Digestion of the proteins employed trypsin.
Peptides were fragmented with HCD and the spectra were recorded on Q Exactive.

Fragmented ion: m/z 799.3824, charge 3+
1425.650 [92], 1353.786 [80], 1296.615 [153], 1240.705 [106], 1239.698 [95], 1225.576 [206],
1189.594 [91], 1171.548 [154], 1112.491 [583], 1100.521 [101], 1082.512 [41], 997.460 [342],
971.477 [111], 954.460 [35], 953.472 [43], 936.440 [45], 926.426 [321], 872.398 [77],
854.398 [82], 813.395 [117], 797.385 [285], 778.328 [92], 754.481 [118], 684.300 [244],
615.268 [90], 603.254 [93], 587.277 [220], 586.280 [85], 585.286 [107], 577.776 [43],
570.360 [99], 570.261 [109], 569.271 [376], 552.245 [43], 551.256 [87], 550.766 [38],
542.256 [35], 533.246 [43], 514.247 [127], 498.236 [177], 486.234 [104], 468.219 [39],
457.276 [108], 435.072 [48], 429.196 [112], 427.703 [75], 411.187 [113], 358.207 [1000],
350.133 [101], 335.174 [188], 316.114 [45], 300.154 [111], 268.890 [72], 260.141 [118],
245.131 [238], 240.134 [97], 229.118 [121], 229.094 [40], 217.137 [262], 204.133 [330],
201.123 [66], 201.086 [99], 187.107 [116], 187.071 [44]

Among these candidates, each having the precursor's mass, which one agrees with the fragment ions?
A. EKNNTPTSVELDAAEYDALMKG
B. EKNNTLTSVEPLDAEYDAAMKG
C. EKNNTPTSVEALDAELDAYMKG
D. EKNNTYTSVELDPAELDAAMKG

C: EKNNTPTSVEALDAELDAYMKG.

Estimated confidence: 0.99
Annotation:
mz,ion
187.071,internal DA
187.107,y2-NH3
201.086,internal EA
201.123,internal VE-CO
204.133,y2
229.094,internal NN
229.118,internal VE
240.134,b2-H2O
260.141,internal MK
300.154,internal TPT
316.114,internal DAE
335.174,y3
350.133,internal DAY
427.703,b8-H2O++
429.196,internal EALD
468.219,b4-H2O
486.234,b4
498.236,y4
514.247,internal PTSVE
542.256,b10-NH3++
550.766,b10++
552.245,y5-NH3
569.271,y5
577.776,b11-NH3++
585.286,internal PTSVEA
586.280,b11++
587.277,b5
684.300,y6
797.385,y7
854.398,b8-H2O
872.398,b8
926.426,y8
953.472,b9-H2O
954.460,b9-NH3
971.477,b9
997.460,y9
1082.512,b10-H2O
1100.521,b10
1112.491,y10
1171.548,b11
1225.576,y11
1296.615,y12
1425.650,y13